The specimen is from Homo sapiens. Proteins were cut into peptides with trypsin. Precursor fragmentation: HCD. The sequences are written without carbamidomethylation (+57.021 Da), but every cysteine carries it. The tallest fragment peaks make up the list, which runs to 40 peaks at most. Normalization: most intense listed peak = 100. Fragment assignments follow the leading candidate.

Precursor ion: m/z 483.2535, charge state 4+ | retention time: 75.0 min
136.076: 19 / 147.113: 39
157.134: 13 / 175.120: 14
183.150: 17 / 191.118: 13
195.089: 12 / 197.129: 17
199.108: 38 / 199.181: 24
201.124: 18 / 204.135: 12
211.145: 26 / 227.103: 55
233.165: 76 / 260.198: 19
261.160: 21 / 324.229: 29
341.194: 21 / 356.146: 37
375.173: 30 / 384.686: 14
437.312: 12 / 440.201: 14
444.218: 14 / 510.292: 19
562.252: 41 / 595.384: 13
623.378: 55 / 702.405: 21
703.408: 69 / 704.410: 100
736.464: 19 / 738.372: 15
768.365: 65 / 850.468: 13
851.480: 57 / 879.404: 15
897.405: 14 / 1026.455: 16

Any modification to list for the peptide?
No, there is none to report.

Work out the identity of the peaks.
147.113: y1 | 183.150: a2 | 204.135: y2 | 211.145: b2 | 324.229: b3 | 341.194: y3 | 356.146: int(PEE) | 375.173: y10(3+) | 384.686: y7(2+) | 437.312: b4 | 440.201: y8-H2O(2+) | 562.252: y10(2+) | 595.384: a6 | 623.378: b6 | 736.464: b7 | 768.365: y7 | 879.404: y8-H2O | 897.405: y8 | 1026.455: y9

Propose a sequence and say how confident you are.
PLLIGELAPEEPSQDHGK [99%]

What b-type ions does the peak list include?
b2, b3, b4, b6 and b7.

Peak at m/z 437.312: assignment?
The peak at m/z 437.312 is the ion b4, which here means the first 4 residues (PLLI), charge 1+.